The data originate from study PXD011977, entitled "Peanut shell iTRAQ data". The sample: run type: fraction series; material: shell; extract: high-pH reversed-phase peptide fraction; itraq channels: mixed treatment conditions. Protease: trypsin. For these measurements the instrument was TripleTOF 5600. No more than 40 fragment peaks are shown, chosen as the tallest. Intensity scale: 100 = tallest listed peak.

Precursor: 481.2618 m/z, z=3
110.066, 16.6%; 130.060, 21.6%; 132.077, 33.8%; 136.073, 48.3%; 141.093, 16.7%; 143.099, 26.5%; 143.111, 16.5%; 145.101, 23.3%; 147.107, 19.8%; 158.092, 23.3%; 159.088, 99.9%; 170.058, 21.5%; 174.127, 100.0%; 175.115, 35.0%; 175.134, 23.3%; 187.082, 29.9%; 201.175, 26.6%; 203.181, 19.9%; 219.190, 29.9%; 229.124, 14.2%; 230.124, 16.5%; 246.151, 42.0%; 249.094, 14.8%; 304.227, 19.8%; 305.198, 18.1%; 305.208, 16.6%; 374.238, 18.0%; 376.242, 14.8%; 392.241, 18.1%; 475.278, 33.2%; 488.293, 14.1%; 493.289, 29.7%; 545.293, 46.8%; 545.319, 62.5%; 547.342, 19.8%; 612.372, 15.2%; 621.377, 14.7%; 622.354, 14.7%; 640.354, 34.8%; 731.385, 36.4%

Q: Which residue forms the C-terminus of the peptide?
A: R = arginine.

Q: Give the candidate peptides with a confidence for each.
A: {"[iTRAQ8plex]-STFAWGLEAR": "confident"}

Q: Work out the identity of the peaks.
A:
- 159.088: imm(W)
- 545.293: y5+
- 246.151: y2+
- 731.385: y6+
- 175.115: y1+
- 640.354: b3+
- 475.278: b2-H2O+
- 493.289: b2+
- 158.092: y1-NH3+
- 392.241: b1+
- 305.208: cleaved tag
- 622.354: b3-H2O+
- 229.124: y2-NH3+

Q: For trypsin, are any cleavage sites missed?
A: None.